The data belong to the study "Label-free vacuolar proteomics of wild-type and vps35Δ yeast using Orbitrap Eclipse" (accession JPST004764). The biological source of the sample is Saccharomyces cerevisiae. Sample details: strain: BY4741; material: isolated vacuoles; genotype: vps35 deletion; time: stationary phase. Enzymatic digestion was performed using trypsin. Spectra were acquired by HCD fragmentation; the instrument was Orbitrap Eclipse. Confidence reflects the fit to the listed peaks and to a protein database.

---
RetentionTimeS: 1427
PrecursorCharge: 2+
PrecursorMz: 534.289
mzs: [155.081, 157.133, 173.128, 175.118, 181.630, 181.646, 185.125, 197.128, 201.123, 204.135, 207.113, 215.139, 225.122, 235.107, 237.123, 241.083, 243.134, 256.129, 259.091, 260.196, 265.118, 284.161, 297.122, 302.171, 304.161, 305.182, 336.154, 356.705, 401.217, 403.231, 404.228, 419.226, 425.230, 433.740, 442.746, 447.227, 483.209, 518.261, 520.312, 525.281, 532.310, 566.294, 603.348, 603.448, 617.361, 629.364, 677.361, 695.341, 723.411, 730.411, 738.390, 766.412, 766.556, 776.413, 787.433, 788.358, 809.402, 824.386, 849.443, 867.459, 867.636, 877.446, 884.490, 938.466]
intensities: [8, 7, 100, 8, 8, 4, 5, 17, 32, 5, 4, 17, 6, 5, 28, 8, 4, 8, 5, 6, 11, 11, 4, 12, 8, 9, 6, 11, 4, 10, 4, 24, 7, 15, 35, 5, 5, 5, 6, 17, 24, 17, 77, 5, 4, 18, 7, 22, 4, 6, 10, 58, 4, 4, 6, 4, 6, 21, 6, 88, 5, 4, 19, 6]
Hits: {"SLTYAINTGK": "99%"}
PTMs: none
Monoisotopic mass: 1066.5659 Da
Bonds covered: 7 of 9
Source protein: Serine/threonine-protein kinase ENV7 (ENV7, Q12003)
Residues: 312-321
Species: Saccharomyces cerevisiae
Precursor neutral mass: 1066.563 Da
Termini: one end was not made by the enzyme
Ions assigned: [(173.128, "a2"), (197.128, "int(LT-18)"), (201.123, "b2"), (204.135, "y2"), (207.113, "int(YA-28)"), (215.139, "int(LT)"), (235.107, "int(YA)"), (237.123, "int(TY-28)"), (265.118, "int(TY)"), (284.161, "b3-18"), (302.171, "b3"), (305.182, "y3"), (336.154, "int(TYA)"), (401.217, "y4-18"), (419.226, "y4"), (425.230, "y8-18^2"), (447.227, "b4-18"), (518.261, "b5-18"), (525.281, "prec-18^2"), (532.310, "y5"), (603.348, "y6"), (766.412, "y7"), (849.443, "y8-18"), (867.459, "y8")]